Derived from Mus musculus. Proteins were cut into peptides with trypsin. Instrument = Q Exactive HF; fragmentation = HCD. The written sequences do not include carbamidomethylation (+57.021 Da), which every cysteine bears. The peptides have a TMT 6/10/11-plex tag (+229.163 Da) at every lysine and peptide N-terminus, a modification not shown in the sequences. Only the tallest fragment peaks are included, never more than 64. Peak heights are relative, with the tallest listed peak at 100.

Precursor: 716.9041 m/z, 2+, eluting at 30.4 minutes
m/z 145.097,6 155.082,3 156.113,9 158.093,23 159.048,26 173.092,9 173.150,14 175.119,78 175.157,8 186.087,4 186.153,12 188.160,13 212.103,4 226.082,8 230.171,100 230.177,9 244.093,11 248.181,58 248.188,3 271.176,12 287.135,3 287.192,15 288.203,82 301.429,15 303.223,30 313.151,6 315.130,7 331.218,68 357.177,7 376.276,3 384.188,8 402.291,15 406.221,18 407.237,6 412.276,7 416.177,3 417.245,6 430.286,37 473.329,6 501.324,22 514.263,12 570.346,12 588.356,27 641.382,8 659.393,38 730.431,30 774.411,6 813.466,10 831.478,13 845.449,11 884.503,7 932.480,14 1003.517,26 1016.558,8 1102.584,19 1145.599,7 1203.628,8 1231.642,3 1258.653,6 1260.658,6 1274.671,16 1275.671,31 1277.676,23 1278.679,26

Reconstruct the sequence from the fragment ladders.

In neutral form, the 2+ precursor at m/z 716.9041 has a mass of 1431.794 Da.

y ions, from the C-terminus, starting at water plus a proton (19.018):
y1 175.119: +156.101 = R
y2 288.203: +113.084 = L/I
y3 417.245: +129.042 = E
y? 774.411: +357.166 = an unresolved gap
y? 845.449: +71.038 = A
y? 932.480: +87.031 = S
y? 1003.517: +71.037 = A
y? 1102.584: +99.067 = V
Last y ion to whole peptide (MH+): 330.22 = T with the terminal +229.16

b ladder as read from the N-terminus, with a proton (1.007) as the base:
b1 331.218: +330.211 = T with the terminal +229.16
b2 430.286: +99.068 = V
b3 501.324: +71.038 = A
b4 588.356: +87.032 = S
b5 659.393: +71.037 = A
b6 730.431: +71.038 = A
b7 831.478: +101.047 = T
b9 1016.558: +185.080 = a gap that could be A + N, or G + Q
b10 1145.599: +129.041 = E
MH+ less water exceeds the last b ion by 269.19, corresponding to a gap that could be L/I + R

Partial sequence: TVASAAT<185.080>ELR. I and L are not distinguished.

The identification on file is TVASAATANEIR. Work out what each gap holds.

The gap of 185.080 is AN, calculated 185.080.
Calculated mass 1431.788 Da; observed 1431.794 Da.

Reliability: 99%
Peaks accounted for:
175.119  y1
288.203  y2
417.245  y3
774.411  y7
845.449  y8
932.480  y9
1003.517  y10
1102.584  y11
331.218  b1
430.286  b2
501.324  b3
588.356  b4
659.393  b5
730.431  b6
831.478  b7
1016.558  b9
1145.599  b10
158.093  y1-NH3
271.176  y2-NH3
514.263  y4-NH3
412.276  b2-H2O
570.346  b4-H2O
641.382  b5-H2O
813.466  b7-H2O
884.503  b8-H2O
303.223  a1
402.291  a2
473.329  a3
145.097  internal AT-CO
155.082  internal AT-H2O
173.092  internal AT
186.087  internal AN
226.082  internal NE-H2O
244.093  internal NE
287.135  internal TAN
315.130  internal ANE
357.177  internal NEI
416.177  internal TANE
230.171  cleaved tag